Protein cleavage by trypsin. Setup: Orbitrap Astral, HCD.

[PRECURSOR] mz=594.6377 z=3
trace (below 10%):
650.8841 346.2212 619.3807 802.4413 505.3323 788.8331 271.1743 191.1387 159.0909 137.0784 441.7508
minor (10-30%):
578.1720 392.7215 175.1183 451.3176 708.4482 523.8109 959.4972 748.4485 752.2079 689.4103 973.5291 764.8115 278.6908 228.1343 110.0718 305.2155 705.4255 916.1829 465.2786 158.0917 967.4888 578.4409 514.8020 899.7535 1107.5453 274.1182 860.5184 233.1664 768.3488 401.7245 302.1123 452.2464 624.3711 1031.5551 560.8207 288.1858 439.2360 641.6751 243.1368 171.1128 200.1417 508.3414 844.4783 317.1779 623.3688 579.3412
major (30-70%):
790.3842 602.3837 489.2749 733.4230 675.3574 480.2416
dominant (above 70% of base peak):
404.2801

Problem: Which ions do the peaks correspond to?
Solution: 175.1183 (y1 +R); 489.2749 (y4 +SNI); 675.3574 (y5 +W); 790.3842 (y6 +D); 404.2801 (b1 +(tmtpro)-V); 602.3837 (b3 +PT); 733.4230 (b4 +M); 1107.5453 (b7 +C(cam)VD); 158.0917 (y1-NH3); 271.1743 (y2-NH3); 705.4255 (a4); 159.0909 (immonium W); 305.2155 (intact tag)

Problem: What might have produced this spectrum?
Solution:
1. (tmtpro)-VPTMC(cam)VDWSNIR 99%

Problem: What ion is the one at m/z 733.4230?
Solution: At m/z 733.4230: b4, corresponding to the first 4 residues (VPTM), charge 1+.

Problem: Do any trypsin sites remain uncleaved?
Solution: None were missed.

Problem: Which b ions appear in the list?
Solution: b1, b3, b4 and b7.

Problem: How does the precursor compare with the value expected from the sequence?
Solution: The error is -0.7 ppm relative to the theoretical m/z of 594.6381.